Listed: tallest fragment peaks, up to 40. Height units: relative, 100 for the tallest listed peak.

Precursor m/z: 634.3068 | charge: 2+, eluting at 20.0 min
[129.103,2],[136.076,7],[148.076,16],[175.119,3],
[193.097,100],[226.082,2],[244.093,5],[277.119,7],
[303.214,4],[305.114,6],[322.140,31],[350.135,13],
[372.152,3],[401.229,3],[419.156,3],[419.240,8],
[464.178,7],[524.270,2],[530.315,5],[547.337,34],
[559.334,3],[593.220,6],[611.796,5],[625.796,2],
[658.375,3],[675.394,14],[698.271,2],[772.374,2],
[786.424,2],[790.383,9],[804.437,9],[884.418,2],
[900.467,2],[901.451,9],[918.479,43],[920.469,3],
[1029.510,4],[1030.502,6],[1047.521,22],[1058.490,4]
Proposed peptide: [Carbamidomethyl]-YENEQPFRK
How sure: 0.80
Next best: other, 0.20
Explained peaks:
[129.103,2] y1-H2O+,[136.076,7] Y immonium,[148.076,16] ?,[175.119,3] ?,
[193.097,100] a1+,[226.082,2] internal EN-H2O,[244.093,5] internal EN,[277.119,7] ?,
[303.214,4] y2+,[305.114,6] ?,[322.140,31] a2+,[350.135,13] b2+,
[372.152,3] internal NEQ,[401.229,3] internal PFR,[419.156,3] ?,[419.240,8] ?,
[464.178,7] b3+,[524.270,2] y8++,[530.315,5] y4-NH3+,[547.337,34] y4+,
[559.334,3] ?,[593.220,6] b4+,[611.796,5] ?,[625.796,2] precursor-NH3++,
[658.375,3] ?,[675.394,14] y5+,[698.271,2] ?,[772.374,2] ?,
[786.424,2] y6-H2O+,[790.383,9] ?,[804.437,9] y6+,[884.418,2] ?,
[900.467,2] y7-H2O+,[901.451,9] y7-NH3+,[918.479,43] y7+,[920.469,3] ?,
[1029.510,4] y8-H2O+,[1030.502,6] y8-NH3+,[1047.521,22] y8+,[1058.490,4] ?

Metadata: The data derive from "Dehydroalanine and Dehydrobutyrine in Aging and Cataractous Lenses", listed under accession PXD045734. Source species: Homo sapiens. Lens regions homogenized and split into water-soluble, urea-soluble and urea-insoluble fractions; reduced, alkylated, trypsin-digested, STAGE-tip cleaned; nanoLC C18 90-min gradient, Q Exactive Plus, data-dependent HCD MS/MS. Conditions of this sample: material: lens fiber cells; extract: urea-insoluble fraction. The peptides result from digestion with trypsin. Precursor fragmentation: HCD.